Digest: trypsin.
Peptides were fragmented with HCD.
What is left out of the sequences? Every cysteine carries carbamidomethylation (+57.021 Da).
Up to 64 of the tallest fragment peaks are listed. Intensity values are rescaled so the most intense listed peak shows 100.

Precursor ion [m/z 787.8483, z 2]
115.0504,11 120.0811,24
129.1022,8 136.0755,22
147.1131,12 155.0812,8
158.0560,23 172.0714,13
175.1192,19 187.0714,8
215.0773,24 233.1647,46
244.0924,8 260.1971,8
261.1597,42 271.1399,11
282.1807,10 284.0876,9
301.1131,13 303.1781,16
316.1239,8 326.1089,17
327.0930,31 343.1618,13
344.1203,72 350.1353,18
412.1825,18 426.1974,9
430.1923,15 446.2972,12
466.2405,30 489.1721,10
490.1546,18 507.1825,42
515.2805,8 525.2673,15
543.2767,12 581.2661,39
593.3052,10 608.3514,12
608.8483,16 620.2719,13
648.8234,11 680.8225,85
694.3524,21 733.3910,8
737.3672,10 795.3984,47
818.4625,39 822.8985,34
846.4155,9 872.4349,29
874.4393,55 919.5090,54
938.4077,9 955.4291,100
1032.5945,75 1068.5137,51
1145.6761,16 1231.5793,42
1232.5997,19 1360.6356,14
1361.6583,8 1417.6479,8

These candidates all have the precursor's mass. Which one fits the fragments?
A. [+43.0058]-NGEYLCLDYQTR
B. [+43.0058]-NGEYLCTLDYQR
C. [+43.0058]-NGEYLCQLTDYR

B

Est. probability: 99%
Marked peaks: {"175.1192": "y1", "303.1781": "y2", "466.2405": "y3", "581.2661": "y4", "694.3524": "y5", "795.3984": "y6", "955.4291": "y7", "1068.5137": "y8", "1231.5793": "y9", "1417.6479": "y11", "158.0560": "b1", "215.0773": "b2", "344.1203": "b3", "507.1825": "b4", "620.2719": "b5", "938.4077": "y7-NH3", "326.1089": "b3-H2O", "327.0930": "b3-NH3", "489.1721": "b4-H2O", "490.1546": "b4-NH3", "316.1239": "a3", "187.0714": "internal GE", "350.1353": "internal GEY", "136.0755": "immonium Y"}